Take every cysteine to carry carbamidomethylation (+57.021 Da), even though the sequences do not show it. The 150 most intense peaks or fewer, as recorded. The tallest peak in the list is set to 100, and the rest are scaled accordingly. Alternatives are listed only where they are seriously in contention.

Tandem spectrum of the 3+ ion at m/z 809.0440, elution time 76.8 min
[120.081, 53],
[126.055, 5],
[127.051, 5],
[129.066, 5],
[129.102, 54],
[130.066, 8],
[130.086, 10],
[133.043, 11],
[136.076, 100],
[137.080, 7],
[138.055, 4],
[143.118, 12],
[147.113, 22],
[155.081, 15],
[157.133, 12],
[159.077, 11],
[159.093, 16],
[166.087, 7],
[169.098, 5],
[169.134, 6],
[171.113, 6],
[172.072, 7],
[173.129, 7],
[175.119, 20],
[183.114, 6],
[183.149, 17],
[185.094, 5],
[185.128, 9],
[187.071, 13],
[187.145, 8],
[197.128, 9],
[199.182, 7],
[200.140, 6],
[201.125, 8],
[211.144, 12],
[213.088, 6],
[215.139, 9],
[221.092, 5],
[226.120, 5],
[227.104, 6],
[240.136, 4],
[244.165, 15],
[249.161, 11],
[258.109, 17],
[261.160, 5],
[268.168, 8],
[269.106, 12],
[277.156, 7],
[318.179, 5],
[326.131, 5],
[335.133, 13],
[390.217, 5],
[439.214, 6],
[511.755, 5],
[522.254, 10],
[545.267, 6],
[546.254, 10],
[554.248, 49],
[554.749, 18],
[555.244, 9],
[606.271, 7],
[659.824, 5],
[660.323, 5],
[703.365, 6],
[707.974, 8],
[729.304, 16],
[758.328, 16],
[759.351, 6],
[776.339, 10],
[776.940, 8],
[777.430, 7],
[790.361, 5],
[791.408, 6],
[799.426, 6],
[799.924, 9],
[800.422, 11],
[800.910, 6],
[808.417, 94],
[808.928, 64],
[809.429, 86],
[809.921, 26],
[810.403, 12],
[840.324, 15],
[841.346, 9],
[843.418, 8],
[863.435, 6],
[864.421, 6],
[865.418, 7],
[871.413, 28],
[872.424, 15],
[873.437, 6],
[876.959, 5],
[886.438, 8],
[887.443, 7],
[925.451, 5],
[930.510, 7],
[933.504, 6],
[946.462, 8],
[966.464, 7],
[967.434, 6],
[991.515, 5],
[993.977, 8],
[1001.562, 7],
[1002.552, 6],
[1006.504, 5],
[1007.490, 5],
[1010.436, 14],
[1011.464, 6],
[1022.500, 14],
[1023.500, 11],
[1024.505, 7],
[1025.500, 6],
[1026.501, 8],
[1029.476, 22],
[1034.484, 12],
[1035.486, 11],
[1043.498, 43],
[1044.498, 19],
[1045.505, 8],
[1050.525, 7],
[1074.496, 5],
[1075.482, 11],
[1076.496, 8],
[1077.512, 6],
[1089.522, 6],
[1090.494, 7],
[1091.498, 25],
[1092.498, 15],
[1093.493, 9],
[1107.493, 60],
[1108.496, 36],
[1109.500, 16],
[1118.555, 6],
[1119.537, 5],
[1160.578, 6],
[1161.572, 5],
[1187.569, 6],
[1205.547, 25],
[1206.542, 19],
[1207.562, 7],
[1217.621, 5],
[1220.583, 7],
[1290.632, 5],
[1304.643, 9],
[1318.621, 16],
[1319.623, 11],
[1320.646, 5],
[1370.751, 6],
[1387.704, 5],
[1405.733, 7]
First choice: MHGIN[Deamidated]GFLYGNLPGLSM[Oxidation]CQGNK
Estimated confidence: fairly high, 85%
Also possible: something else - very low, 15%
Mods: deamidation on N5 and oxidation on M17 | Calculated monoisotopic mass: 2424.1025 Da | Error: +3.2 ppm | Matched intensity: 43% | Bond coverage: 16 of 21 | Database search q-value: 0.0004 | Protein: Hephaestin (cp, A0A8C4EIT7) | Precursor neutral mass: 2424.110 Da | Order not fixed by the main ion series: M1-H2, G6-F7, G14-L15, S16-M17, C18-Q19
Identified fragments: immonium F = 120.081, y1-H2O = 129.102, y1-NH3 = 130.086, immonium C(cam) = 133.043, immonium Y = 136.076, immonium Y 13C = 137.080, y1 = 147.113, y2 = 261.160, int(LPG) = 268.168, b2 = 269.106, y3 = 318.179, b3 = 326.131, int(YGN) = 335.133, b4 = 439.214, b10^2 = 546.254, b5 = 554.248, y5 = 606.271, b12^2 = 659.824, b12^2 13C = 660.323, b7 = 758.328, y7-CH4SO = 776.339, y7 = 840.324, a8 = 843.418, b8 = 871.413, b8 13C = 872.424, y9 = 1010.436, b9 = 1034.484, b9 13C = 1035.486, y10-CH4SO = 1043.498, y10-CH4SO 13C = 1044.498, y10-CH4SO 13C2 = 1045.505, b10 = 1091.498, b10 13C = 1092.498, b10 13C2 = 1093.493, y10 = 1107.493, y10 13C = 1108.496, y10 13C2 = 1109.500, b11 = 1205.547, b11 13C = 1206.542, y11 = 1220.583, a12 = 1290.632, b12 = 1318.621, b12 13C = 1319.623

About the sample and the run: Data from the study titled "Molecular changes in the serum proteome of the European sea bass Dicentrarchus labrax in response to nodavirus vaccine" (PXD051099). Sample from Dicentrarchus labrax. Sample details: material: blood serum. The enzyme used for digestion was trypsin. MS instrument: Orbitrap Exploris 480.